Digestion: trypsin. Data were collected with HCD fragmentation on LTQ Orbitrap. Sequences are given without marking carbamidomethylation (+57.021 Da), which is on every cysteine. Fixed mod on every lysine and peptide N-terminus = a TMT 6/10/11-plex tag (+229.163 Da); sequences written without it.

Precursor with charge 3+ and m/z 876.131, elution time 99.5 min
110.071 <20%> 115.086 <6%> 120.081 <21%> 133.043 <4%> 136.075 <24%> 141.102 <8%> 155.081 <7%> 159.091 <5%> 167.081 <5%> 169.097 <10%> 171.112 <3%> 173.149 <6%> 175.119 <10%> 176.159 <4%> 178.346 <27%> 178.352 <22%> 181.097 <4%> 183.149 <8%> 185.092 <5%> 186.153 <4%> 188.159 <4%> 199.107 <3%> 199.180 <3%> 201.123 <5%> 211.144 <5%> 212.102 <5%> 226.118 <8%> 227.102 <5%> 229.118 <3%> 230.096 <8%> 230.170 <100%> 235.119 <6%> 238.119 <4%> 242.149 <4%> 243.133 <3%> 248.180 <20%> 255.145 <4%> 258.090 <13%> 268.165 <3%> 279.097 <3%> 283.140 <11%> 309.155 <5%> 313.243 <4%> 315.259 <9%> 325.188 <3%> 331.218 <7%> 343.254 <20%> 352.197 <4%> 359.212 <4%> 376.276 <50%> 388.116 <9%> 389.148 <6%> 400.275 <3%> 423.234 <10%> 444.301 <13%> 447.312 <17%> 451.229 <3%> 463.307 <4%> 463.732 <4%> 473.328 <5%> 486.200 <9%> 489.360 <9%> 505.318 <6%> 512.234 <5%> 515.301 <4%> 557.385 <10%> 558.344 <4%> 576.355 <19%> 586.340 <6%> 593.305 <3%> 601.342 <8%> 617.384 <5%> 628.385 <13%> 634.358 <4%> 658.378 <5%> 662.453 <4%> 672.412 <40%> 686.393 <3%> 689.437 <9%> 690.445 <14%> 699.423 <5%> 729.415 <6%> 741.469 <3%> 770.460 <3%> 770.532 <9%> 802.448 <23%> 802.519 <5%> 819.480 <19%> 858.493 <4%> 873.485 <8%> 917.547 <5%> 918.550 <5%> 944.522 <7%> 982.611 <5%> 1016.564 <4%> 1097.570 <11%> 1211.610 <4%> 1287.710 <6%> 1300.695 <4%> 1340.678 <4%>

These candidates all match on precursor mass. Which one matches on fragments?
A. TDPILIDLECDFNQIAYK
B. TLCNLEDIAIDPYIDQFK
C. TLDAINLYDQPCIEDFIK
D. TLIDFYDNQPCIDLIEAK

Which one? D, TLIDFYDNQPCIDLIEAK.

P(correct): 99%
Interpreted peaks: {"376.276": "y1 +K", "447.312": "y2 +A", "576.355": "y3 +E", "689.437": "y4 +I", "802.519": "y5 +L", "917.547": "y6 +D", "1287.710": "y9 +PCI", "331.218": "b1 +T", "444.301": "b2 +L", "557.385": "b3 +I", "672.412": "b4 +D", "819.480": "b5 +F", "1097.570": "b7 +YD", "1211.610": "b8 +N", "558.344": "y3-H2O", "389.148": "internal CID", "486.200": "internal PCID", "120.081": "imm F", "133.043": "imm C(cam)", "136.075": "imm Y", "230.170": "intact tag", "918.550": "y6 iso1"}